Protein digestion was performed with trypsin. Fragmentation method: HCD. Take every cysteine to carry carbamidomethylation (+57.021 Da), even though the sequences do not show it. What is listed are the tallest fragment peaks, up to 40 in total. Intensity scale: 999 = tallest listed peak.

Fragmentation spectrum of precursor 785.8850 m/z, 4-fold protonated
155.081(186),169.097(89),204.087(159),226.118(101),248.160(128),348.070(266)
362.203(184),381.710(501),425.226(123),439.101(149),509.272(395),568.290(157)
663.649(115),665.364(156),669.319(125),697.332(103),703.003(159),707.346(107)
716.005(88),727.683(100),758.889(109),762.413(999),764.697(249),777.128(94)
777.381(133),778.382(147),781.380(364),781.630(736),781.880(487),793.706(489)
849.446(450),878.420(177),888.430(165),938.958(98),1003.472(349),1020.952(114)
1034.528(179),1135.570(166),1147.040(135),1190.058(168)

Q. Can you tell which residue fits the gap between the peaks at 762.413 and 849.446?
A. Difference 87.033, in line with serine (S) (residue mass 87.032).

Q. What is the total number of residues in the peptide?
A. Its length is 31 residues.

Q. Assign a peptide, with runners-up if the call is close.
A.
* APGLSSQHPKPDTTVSGDTETGQSPGVFNTK, probability 99%

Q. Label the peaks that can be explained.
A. PG internal (155.081); b2 (169.097); b3 (226.118); y2 (248.160); y3 (362.203); y7++ (381.710); y8++ (425.226); y4 (509.272); y11++ (568.290); y6 (665.364); b20+++ (669.319); b21+++ (703.003); b15++ (758.889); y7 (762.413); b23+++ (764.697); b8 (778.382); prec-H2O++++ (781.380); prec-NH3++++ (781.630); prec-NH3++++ M+1 (781.880); b24+++ (793.706); y8 (849.446); b18++ (888.430); b19++ (938.958); b20++ (1003.472); y10 (1034.528); y11 (1135.570); b24++ (1190.058)

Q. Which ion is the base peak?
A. m/z 762.413 corresponds to y7, i.e. the last 7 residues (PGVFNTK), charge 1+.